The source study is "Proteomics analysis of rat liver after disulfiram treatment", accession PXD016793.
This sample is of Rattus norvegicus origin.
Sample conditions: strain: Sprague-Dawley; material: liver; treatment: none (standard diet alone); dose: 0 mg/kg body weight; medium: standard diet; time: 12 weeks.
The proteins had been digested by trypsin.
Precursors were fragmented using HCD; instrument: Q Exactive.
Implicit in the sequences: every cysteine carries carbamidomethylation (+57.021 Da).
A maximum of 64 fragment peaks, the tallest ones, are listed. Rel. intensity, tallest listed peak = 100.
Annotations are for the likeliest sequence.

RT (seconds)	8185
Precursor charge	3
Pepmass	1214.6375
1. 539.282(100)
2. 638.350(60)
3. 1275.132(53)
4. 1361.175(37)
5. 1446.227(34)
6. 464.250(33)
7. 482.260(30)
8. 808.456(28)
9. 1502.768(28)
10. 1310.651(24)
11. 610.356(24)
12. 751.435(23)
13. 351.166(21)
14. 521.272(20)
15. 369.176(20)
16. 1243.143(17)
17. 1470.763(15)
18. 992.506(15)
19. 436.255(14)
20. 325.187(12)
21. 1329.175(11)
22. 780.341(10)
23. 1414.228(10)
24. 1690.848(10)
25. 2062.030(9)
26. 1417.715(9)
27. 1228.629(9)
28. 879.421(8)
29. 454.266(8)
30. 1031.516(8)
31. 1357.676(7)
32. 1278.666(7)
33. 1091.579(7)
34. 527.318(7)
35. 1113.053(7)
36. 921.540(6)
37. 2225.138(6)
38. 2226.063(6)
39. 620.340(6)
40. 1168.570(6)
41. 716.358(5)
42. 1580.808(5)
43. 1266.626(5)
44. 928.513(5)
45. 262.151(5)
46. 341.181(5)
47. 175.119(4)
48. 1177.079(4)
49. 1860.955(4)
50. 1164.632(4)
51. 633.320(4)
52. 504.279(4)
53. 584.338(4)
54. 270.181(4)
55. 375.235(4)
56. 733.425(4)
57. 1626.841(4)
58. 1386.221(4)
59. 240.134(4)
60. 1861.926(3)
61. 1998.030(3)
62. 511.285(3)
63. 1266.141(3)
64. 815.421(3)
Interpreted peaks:
175.12 → y1 +R
262.15 → y2 +S
375.24 → y3 +I
504.28 → y4 +E
633.32 → y5 +E
879.42 → y7 +VM(+15.99)
992.51 → y8 +L
1091.58 → y9 +V
1228.63 → y10 +H
1357.68 → y11 +E
1470.76 → y12 +L
1690.85 → y14 +GY
1860.96 → y16 +GL
2062.03 → y19 +GGS
1031.52 → y19^2
1113.05 → y20^2 +Y
1177.08 → y21^2 +Q
1275.13 → y23^2 +PV
1310.65 → y24^2 +A
1361.18 → y25^2 +T
1417.72 → y26^2 +I
1446.23 → y27^2 +G
1502.77 → y28^2 +L
1580.81 → y30^2 +GV
369.18 → b4
482.26 → b5 +L
539.28 → b6 +G
638.35 → b7 +V
751.44 → b8 +L
808.46 → b9 +G
921.54 → b10 +I
716.36 → y6-CH4SO
815.42 → y7-CH4SO
928.51 → y8-CH4SO
1164.63 → y10-CH4SO
1626.84 → y14-CH4SO
1998.03 → y19-CH4SO
1168.57 → y21-NH3^2
1243.14 → y23-CH4SO^2
1266.14 → y23-H2O^2
1266.63 → y23-NH3^2
1329.18 → y25-CH4SO^2
1414.23 → y27-CH4SO^2
351.17 → b4-H2O
464.25 → b5-H2O
521.27 → b6-H2O
620.34 → b7-H2O
733.43 → b8-H2O
341.18 → a4
454.27 → a5
511.29 → a6
610.36 → a7
270.18 → internal-LGV
325.19 → internal-PVQ
Suggested sequence: (-17.03)-QLGSLGVLGITAPVQYGGSGLGYLEHVLVM(+15.99)EEISR (prob. 99%)
PTMs: cyclisation to pyroglutamate on the N-terminus and oxidation on M30 | Molecular formula: C163H261N41O51S | Theoretical neutral mass: 3640.8811 Da | Error: +2.6 ppm | Protein's organism: Rattus norvegicus | Neutral mass: 3640.891 Da